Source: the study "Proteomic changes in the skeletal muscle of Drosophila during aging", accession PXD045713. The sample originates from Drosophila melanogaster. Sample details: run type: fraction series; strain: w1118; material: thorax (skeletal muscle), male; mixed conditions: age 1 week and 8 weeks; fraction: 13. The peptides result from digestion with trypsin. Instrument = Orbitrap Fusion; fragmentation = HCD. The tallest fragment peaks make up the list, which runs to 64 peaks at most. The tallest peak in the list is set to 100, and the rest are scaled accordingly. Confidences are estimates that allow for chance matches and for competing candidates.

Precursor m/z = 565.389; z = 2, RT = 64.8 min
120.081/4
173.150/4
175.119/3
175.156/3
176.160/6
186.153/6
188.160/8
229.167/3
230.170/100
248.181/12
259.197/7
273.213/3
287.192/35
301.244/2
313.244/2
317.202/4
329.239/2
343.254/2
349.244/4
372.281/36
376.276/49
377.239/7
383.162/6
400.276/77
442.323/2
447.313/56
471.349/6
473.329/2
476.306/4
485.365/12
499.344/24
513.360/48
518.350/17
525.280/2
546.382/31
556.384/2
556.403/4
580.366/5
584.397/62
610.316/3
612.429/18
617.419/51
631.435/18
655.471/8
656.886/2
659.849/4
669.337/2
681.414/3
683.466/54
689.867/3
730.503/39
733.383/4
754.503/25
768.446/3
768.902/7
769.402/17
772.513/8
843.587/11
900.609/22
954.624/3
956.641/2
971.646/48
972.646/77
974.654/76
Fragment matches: 230.170 -> tag ion, 259.197 -> a1, 287.192 -> b1, 372.281 -> a2, 376.276 -> y1, 400.276 -> b2, 447.313 -> y2, 485.365 -> a3, 513.360 -> b3, 546.382 -> y3, 556.384 -> precursor-18(2+), 556.403 -> a4, 584.397 -> b4, 617.419 -> y4, 655.471 -> a5, 683.466 -> b5, 730.503 -> y5, 754.503 -> b6, 843.587 -> y6
Suggested sequence: [TMT6plex]-GLIAVAK[TMT6plex], secure
Modified residues: a TMT 6/10/11-plex tag on the N-terminus and a TMT 6/10/11-plex tag on K7; Calculated monoisotopic mass: 1128.7636 Da; Share of listed intensity explained: 60%; Bonds covered: 6 of 6; From protein: RE19263p (Dmel\CG11396, Q9VPB6); Protein positions: 371-377; Measured neutral mass: 1128.763 Da; Order taken from the database: none